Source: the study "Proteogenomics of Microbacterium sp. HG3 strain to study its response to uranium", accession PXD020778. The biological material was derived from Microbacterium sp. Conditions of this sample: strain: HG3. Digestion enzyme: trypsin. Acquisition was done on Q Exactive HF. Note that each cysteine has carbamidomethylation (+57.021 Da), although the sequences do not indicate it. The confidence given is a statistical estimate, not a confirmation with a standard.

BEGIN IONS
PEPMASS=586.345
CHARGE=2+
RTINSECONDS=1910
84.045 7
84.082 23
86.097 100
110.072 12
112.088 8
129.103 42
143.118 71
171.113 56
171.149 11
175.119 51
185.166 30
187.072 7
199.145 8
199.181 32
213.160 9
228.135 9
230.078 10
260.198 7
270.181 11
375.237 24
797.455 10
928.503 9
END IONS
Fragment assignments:
| m/z | ion |
|---|---|
| 175.119 | y1 +R |
| 375.237 | y3 +TV |
| 171.113 | b2 +IG |
| 270.181 | b3 +V |
| 797.455 | b7 |
| 143.118 | a2 |
| 84.045 | imm. E-H2O |
| 86.097 | imm. L/I |
| 112.088 | imm. R-NH3 |
Peptide matches:
- IGVERIETVR [probable, 90%]
Theoretical neutral mass: 1170.6721 Da
Explained intensity: 62%